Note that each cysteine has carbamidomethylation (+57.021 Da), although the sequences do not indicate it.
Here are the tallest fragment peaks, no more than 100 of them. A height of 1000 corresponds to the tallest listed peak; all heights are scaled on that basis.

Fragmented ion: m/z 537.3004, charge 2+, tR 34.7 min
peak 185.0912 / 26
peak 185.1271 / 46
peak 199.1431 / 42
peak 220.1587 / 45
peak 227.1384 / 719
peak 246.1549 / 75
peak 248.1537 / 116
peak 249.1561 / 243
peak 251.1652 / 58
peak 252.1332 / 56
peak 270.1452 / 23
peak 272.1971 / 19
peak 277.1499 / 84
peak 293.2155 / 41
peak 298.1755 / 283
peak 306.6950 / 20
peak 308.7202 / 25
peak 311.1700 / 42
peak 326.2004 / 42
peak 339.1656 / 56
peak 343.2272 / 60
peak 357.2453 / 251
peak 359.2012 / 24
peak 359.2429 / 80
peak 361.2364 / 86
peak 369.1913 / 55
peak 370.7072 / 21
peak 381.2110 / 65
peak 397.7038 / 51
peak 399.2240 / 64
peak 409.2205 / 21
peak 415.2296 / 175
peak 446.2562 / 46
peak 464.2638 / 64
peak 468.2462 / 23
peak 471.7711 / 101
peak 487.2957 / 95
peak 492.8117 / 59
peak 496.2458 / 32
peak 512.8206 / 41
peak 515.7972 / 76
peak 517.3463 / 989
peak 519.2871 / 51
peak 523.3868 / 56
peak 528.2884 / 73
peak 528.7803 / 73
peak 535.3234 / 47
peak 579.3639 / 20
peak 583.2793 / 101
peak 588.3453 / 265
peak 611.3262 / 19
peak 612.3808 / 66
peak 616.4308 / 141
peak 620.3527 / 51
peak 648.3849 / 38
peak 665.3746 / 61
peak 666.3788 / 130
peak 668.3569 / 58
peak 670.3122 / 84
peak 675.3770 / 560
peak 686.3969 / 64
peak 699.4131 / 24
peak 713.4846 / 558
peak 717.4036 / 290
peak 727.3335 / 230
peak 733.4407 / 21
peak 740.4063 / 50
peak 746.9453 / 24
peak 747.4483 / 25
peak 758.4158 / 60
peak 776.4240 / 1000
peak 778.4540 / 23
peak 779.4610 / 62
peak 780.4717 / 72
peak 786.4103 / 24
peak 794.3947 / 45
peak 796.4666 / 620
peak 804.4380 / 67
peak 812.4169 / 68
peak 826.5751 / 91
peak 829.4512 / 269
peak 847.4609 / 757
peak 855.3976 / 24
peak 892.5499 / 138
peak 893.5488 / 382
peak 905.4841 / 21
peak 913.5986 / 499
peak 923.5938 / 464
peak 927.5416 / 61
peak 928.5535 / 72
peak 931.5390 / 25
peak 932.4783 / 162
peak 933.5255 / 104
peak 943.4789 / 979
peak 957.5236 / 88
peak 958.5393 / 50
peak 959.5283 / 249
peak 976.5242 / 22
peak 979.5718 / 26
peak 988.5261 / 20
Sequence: (ac)-AIATSTQLAR [confident, 99%]
Theoretical neutral mass: 1072.5877 Da
Precursor mass error: -1.3 ppm
Share of listed intensity explained: 32%
Bond coverage: 7 of 9
Protein match: Embryonal Fyn-associated substrate (EFS, O43281)
Protein positions: 2-11
Organism: Homo sapiens
Precursor neutral mass: 1072.586 Da
Fragment ions:
199.1431 → a2
227.1384 → b2
246.1549 → y2
298.1755 → b3
359.2429 → y3
381.2110 → b4-H2O
399.2240 → b4
415.2296 → y8-H2O 2+
468.2462 → b5-H2O
471.7711 → y9-H2O 2+
487.2957 → y4
588.3453 → y5
675.3770 → y6
758.4158 → y7-H2O
776.4240 → y7
829.4512 → y8-H2O
847.4609 → y8

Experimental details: Source organism: Homo sapiens. Conditions of this sample: strain: BT-474; material: cultured breast cancer cells; extract: full proteome, hydrophilic strong anion exchange fractionation; fraction: 1. Protein digestion was performed with trypsin. Method used for fragmentation: HCD.